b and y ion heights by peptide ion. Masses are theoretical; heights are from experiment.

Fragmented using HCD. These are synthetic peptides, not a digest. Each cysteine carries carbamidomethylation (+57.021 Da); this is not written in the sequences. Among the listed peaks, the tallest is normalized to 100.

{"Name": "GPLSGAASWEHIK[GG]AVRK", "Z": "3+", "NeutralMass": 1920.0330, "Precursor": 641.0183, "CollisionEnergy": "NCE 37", "MZ": [155.081, 965.600, 827.445, 715.457, 1094.643, 828.541, 684.381, 473.319, 1280.722, 719.899, 483.304, 783.929, 640.865, 883.987, 1367.754, 147.113, 268.166, 303.214, 755.418, 355.198, 547.825, 1438.791, 402.282], "rel_int": [100, 61, 58, 56, 47, 38, 31, 24, 23, 21, 20, 18, 17, 17, 17, 15, 14, 14, 12, 9, 9, 8, 7], "ann": ["b2", "y7", "y14²⁺", "y5", "y8", "y6", "y10²⁺", "y4", "y9", "y11²⁺", "y7²⁺", "y13²⁺", "y9²⁺", "y15²⁺", "y10", "y1", "b3", "y2", "y12²⁺", "b4", "y8²⁺", "y11", "y3"]}

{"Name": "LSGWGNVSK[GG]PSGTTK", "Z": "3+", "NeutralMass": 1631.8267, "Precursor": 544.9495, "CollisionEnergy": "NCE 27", "MZ": [590.314, 760.379, 716.863, 919.484, 201.123, 595.312, 688.352, 295.661, 832.452, 1189.617, 1018.553, 493.262, 566.801, 416.730, 460.246, 714.357, 147.113, 509.780, 248.160, 406.230, 615.289, 1132.596, 444.224, 1043.527, 349.208, 501.246, 801.389], "rel_int": [100, 60, 48, 42, 21, 21, 16, 12, 12, 9, 7, 6, 6, 5, 5, 5, 4, 4, 3, 3, 3, 3, 2, 2, 1, 1, 1], "ann": ["y6", "y14²⁺", "y13²⁺", "y8", "b2", "y11²⁺", "y12²⁺", "y6²⁺", "y7", "y11", "y9", "y5", "y10²⁺", "y7²⁺", "y8²⁺", "b7", "y1", "y9²⁺", "y2", "y4", "b6", "y10", "b4", "b9", "y3", "b5", "b8"]}

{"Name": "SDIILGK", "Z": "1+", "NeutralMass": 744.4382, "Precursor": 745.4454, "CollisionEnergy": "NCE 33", "MZ": [316.150, 429.234, 317.218, 204.134, 430.302, 543.386, 147.113, 542.318, 203.066, 599.340], "rel_int": [100, 51, 49, 22, 16, 9, 6, 6, 3, 1], "ann": ["b3", "b4", "y3", "y2", "y4", "y5", "y1", "b5", "b2", "b6"]}